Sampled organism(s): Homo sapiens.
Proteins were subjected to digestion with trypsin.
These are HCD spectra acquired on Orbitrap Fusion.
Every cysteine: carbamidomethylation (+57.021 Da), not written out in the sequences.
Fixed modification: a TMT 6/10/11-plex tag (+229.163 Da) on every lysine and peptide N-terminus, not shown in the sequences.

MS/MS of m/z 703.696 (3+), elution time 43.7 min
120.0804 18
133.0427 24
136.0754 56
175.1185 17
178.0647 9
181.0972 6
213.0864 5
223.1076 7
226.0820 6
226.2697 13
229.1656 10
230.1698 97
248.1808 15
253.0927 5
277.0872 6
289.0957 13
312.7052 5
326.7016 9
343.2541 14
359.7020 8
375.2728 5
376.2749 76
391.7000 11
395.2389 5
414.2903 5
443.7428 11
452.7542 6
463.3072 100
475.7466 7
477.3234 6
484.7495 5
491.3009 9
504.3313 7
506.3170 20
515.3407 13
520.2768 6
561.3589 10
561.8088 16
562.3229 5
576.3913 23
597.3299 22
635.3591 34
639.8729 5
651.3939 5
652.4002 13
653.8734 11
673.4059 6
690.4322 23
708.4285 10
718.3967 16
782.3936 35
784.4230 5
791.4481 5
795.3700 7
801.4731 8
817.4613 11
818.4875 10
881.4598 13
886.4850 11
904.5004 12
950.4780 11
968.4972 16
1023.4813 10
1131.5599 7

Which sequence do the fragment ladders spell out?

With m/z 703.696 and charge 3+, the precursor has a neutral mass of 2108.066 Da.

For the y series, read from the C-terminus and start from water plus a proton (19.018):
y1 376.2749: +357.2571 = K(+229.16)
y2 463.3072: +87.0323 = S
y3 576.3913: +113.0841 = L/I
y4 690.4322: +114.0409 = N
y5 818.4875: +128.0553 = Q
Final y -> MH+: 1290.59 = a gap, left open

b ions: N-terminus first, starting mass one proton (1.007):
b1 343.2541: +342.2468 = L/I with the terminal +229.16
b2 506.3170: +163.0629 = Y
b3 635.3591: +129.0421 = E
b4 782.3936: +147.0345 = M(+15.99)
b5 881.4598: +99.0662 = V
b6 968.4972: +87.0374 = S
b7 1131.5599: +163.0627 = Y

From b 1131.5599, y 818.4875 and the neutral mass: 160.03 = C(+57.02)

The peptide LYEM[Oxidation]VSYCQNISK is the match, with a theoretical mass of 2108.069 Da. Caveat: nothing in these steps tells L from I.

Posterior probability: 99%
Peak labels:
ion	m/z
y1	376.2749
y2	463.3072
y3	576.3913
y4	690.4322
y5	818.4875
b1	343.2541
b2	506.3170
b3	635.3591
b4	782.3936
b5	881.4598
b6	968.4972
b7	1131.5599
y4-NH3	673.4059
y5-NH3	801.4731
b4-CH4SO	718.3967
b5-CH4SO	817.4613
b6-CH4SO	904.5004
b6-H2O	950.4780
int EM[Oxidation]	277.0872
int CQ	289.0957
Imm-C(cam)	133.0427
Imm-Y	136.0754
whole tag	230.1698